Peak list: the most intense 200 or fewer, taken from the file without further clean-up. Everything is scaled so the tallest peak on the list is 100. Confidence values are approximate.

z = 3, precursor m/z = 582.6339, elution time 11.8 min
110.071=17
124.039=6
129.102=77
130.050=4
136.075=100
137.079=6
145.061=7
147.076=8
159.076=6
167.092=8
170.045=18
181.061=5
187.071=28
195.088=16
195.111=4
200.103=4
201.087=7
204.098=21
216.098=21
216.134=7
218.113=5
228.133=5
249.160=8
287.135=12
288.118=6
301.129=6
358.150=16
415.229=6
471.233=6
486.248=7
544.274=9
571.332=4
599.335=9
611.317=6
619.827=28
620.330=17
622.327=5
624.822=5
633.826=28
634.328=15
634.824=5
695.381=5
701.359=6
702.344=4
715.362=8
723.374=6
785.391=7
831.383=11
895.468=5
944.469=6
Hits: {"KSQAETGEIKGHYLNA": "99%"}
Calculated monoisotopic mass: 1744.8744 Da | Precursor mass error: +3.1 ppm | Intensity explained: 63% | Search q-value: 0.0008 | Neutral mass: 1744.880 Da
Peak identities: 110.071 is imm H | 136.075 is imm Y | 137.079 is imm Y 13C | 159.076 is internal TG | 167.092 is internal GH-CO | 187.071 is y2-NH3 | 195.088 is internal GH | 200.103 is internal QA | 201.087 is internal AE | 204.098 is y2 | 216.098 is internal SQ | 216.134 is b2 | 228.133 is internal LN | 287.135 is internal SQA | 288.118 is internal ETG | 301.129 is internal HY | 358.150 is internal GHY | 415.229 is b4 | 471.233 is internal GHYL | 486.248 is internal KGHY | 544.274 is b5 | 624.822 is b12-H2O^2+ | 633.826 is b12^2+ | 634.328 is b12^2+ 13C | 634.824 is b12^2+ 13C2 | 702.344 is b7 | 715.362 is b13^2+ | 785.391 is y7-NH3 | 831.383 is b8 | 944.469 is b9

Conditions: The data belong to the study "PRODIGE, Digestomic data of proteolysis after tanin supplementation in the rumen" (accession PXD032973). The sample was prepared from Medicago x varia. Was there a digestion step? No, the peptides were measured without protease treatment.